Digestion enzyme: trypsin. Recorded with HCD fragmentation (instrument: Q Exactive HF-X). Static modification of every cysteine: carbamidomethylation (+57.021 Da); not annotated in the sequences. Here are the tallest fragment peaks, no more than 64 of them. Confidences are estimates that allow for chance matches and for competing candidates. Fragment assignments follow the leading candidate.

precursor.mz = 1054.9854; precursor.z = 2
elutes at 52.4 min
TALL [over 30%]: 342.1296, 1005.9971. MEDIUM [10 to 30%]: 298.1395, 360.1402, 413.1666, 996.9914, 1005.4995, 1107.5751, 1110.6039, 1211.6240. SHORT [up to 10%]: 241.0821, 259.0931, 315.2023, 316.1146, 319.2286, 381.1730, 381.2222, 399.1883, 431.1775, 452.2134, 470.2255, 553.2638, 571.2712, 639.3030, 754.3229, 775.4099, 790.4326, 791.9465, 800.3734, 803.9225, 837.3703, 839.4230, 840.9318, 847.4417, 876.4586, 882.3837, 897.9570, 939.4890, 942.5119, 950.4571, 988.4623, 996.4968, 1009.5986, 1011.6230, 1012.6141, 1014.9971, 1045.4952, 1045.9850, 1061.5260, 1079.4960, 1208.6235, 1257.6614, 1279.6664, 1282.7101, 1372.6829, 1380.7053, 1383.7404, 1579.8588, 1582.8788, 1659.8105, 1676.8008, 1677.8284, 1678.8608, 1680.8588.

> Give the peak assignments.
y3 = 381.2222 | y5 = 639.3030 | y6 = 754.3229 | y13-H3PO4++ = 775.4099 | b8 = 800.3734 | y14-H3PO4++ = 803.9225 | y7-H3PO4 = 837.3703 | y15-H3PO4++ = 847.4417 | y16-H3PO4++ = 897.9570 | y8-H3PO4 = 950.4571 | precursor-H3PO4++ = 1005.9971 | precursor-H2O++ = 1045.9850 | b10 = 1061.5260 | y9-H3PO4 = 1079.4960 | y10-H3PO4 = 1211.6240 | b12-H3PO4 = 1257.6614 | b13-H3PO4 = 1372.6829

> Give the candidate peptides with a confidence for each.
1) SETSGPQIK[Label:2H(4)]ELT[Phospho]DEEAER[Label:13C(6)] [firm]

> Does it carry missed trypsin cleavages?
No missed cleavages.

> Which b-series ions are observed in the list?
b8 and b10.